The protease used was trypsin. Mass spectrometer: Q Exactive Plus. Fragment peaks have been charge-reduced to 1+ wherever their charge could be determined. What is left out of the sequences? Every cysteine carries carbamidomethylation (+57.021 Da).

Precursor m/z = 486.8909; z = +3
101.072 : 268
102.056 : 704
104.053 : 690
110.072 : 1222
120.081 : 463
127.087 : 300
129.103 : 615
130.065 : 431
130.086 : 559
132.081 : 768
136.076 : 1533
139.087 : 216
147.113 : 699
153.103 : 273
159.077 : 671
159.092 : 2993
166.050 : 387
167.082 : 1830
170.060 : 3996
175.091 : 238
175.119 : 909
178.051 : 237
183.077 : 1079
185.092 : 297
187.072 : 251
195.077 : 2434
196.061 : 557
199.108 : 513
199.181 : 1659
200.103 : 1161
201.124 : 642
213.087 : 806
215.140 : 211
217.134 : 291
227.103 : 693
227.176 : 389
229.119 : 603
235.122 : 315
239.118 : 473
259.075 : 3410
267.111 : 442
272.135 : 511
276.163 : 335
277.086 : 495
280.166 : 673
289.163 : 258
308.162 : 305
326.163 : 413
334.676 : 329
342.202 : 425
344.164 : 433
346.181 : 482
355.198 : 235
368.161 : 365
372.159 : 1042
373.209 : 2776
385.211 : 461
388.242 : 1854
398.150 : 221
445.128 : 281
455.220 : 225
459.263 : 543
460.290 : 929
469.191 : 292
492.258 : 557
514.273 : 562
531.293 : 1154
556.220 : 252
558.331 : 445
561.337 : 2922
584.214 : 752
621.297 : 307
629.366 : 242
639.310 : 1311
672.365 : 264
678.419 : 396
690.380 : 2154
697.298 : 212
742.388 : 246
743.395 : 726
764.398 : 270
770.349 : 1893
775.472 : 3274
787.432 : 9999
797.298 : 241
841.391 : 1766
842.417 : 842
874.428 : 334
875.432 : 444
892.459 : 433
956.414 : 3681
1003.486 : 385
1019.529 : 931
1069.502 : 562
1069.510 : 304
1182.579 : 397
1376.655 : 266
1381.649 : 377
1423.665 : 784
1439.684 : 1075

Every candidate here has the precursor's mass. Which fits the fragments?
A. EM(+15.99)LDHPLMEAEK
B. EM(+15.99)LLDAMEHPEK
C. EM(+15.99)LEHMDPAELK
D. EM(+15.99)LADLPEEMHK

Final answer: B, EM(+15.99)LLDAMEHPEK. Compare the matched b and y ions: 4 for A, 9 for B, 5 for C and 5 for D.

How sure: 0.99
Peak identities: 102.056 a1, 104.053 immonium M, 110.072 immonium H, 129.103 y1-H2O, 130.086 y1-NH3, 147.113 y1, 213.087 b2-CH4SO, 259.075 b2-H2O, 277.086 b2, 342.202 int. LLD, 355.198 y3-H2O, 372.159 b3-H2O, 373.209 y3, 398.150 int. MEH, 469.191 int. AMEH, 492.258 y4-H2O, 621.297 y5-H2O, 639.310 y5, 770.349 y6, 841.391 y7, 956.414 y8, 1069.502 y9, 1182.579 y10